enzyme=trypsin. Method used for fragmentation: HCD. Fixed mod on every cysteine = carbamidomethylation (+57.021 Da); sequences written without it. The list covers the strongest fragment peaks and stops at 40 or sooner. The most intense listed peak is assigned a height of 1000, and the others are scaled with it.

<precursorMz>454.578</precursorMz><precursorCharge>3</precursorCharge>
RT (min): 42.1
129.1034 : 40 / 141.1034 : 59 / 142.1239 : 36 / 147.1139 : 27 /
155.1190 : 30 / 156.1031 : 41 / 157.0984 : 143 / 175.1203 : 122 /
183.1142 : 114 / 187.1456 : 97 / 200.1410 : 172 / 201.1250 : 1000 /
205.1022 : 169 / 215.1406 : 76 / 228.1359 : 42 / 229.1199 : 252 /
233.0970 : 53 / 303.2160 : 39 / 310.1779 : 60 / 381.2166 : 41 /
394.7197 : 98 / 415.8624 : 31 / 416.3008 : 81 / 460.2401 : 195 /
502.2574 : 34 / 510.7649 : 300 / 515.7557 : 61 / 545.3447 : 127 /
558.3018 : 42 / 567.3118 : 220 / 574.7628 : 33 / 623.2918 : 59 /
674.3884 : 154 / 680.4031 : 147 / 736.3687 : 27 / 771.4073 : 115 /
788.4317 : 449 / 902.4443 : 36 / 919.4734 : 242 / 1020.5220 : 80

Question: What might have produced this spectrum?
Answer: DLLTMNEELKR
Confidence: very strong
Alternative assignments: nothing close

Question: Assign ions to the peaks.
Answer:
y1 175.12
internal-LT-28 187.15
y3-17^2 200.14
a2 201.13
internal-TM-28 205.10
internal-LT 215.14
b2 229.12
internal-TM 233.10
y2 303.22
y6^2 394.72
y3 416.30
y7^2 460.24
y8^2 510.76
y4 545.34
y9-18^2 558.30
y9^2 567.31
y5 674.39
y6-17 771.41
y6 788.43
y7-17 902.44
y7 919.47
y8 1020.52

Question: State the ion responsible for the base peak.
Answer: The identity of the m/z 201.1250 peak is a2: the first 2 residues (DL), charge 1+, minus CO.

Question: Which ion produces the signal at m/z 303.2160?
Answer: The ion at m/z 303.2160 is y2, corresponding to the last 2 residues (KR), charge 1+.

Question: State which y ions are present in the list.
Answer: y1, y2, y3, y4, y5, y6, y7, y8 and y9.

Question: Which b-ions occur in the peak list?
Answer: b2.